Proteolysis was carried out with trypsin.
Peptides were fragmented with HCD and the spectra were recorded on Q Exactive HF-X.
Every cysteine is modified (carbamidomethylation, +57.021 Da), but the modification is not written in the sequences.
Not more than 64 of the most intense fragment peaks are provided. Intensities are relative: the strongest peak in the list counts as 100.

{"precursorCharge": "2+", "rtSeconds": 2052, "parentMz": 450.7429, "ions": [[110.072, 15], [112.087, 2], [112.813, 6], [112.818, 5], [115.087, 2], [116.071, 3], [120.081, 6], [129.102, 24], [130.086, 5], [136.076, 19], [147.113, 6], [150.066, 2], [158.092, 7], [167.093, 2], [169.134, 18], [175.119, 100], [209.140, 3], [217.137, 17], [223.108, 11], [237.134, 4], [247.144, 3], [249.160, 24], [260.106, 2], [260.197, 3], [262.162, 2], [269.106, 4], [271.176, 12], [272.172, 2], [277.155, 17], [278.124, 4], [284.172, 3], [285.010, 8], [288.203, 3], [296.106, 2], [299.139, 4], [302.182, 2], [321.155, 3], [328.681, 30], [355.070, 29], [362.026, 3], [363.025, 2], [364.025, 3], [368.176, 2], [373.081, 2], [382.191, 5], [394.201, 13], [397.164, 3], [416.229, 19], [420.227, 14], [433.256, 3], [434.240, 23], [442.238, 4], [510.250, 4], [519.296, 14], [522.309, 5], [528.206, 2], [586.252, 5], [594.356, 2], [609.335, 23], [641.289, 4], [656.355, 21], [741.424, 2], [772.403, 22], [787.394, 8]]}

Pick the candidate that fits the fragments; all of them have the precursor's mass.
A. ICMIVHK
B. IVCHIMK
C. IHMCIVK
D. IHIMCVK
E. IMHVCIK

Answer: E

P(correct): 0.99
Peak identities: immonium H (110.072), y1-H2O (129.102), y1-NH3 (130.086), y1 (147.113), a2 (217.137), y2 (260.197), y5 2+ (328.681), internal MHV (368.176), b3 (382.191), y6 2+ (394.201), internal HVC (397.164), y3 (420.227), internal HVCI (510.250), y4 (519.296), internal MHVC (528.206), b5 (641.289), y5 (656.355), y6 (787.394)